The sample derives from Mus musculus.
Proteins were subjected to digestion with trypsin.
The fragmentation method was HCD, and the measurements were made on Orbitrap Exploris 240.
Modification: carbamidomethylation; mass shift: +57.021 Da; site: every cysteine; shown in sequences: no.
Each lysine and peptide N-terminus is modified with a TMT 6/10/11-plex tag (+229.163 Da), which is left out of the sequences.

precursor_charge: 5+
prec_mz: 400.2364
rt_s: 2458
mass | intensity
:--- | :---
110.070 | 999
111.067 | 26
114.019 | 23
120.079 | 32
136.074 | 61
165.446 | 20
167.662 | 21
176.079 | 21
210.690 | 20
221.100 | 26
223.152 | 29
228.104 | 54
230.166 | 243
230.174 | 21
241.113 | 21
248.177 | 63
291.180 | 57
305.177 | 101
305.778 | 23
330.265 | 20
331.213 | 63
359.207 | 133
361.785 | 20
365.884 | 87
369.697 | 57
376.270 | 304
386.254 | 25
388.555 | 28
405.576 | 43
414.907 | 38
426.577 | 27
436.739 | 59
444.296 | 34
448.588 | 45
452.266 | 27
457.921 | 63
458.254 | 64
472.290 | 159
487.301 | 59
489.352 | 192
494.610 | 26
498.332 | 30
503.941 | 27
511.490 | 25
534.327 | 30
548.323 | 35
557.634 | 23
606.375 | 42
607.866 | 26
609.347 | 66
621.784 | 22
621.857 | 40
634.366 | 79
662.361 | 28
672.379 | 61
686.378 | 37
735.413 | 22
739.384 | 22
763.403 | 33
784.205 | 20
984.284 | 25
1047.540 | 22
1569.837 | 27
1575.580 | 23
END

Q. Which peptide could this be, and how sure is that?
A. ELHEKFEHLK
Confidence: high, 99%

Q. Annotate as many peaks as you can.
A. {"y1": 376.270, "y2": 489.352, "b1": 359.207, "b2": 472.290, "b3": 609.347, "b3^2+": 305.177, "b4^2+": 369.697, "b5^2+": 548.323, "b5^3+": 365.884, "b6^2+": 621.857, "b6^3+": 414.907, "b7^2+": 686.378, "b7^3+": 457.921, "a1": 331.213, "a2": 444.296, "internal-EK": 487.301, "internal-EKF": 634.366, "internal-EKFE": 763.403, "imm. H": 110.070, "imm. F": 120.079, "tag ion": 230.166, "b7^3+ M+1": 458.254}